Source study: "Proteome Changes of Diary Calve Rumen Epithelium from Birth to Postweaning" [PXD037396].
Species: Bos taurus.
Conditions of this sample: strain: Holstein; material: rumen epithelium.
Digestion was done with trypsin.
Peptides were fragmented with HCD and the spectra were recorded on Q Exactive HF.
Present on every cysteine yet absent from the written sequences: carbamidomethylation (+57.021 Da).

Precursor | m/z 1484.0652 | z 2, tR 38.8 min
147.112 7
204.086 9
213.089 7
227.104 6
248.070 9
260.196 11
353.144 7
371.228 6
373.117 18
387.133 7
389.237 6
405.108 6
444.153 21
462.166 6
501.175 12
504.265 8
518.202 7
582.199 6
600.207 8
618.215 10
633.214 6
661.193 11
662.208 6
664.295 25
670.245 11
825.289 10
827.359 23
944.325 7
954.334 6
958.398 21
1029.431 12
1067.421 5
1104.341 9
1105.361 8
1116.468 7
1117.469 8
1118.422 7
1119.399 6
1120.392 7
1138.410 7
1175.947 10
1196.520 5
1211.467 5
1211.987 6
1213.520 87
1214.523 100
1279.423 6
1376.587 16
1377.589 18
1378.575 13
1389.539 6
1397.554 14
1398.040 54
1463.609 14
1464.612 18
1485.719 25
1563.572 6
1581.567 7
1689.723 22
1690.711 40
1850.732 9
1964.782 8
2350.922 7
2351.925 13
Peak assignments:
147.112  y1 +K
260.196  y2 +L
389.237  y3 +E
504.265  y4 +D
664.295  y5 +C
827.359  y6 +Y
958.398  y7 +M
1029.431  y8 +A
1116.468  y9 +S
1213.520  y10 +P
1376.587  y11 +Y
1463.609  y12 +S
1689.723  y14 +PE
1964.782  y16 +N[Deamidated]C
1175.947  y19^2 +PEC
1211.467  y20^2 +A
371.228  y3-18
1118.422  y18-18^2
600.207  b6-17
373.117  internal N[Deamidated]CP
387.133  internal PEC
405.108  internal ECN[Deamidated]
1117.469  y9+i
1214.523  y10+i
1377.589  y11+i
1464.612  y12+i
Sequence: SSPNCAPECN[Deamidated]CPESYPSAMYCDELK
ID confidence: uncertain
Other contenders: none
Neutral mass: 2966.116 Da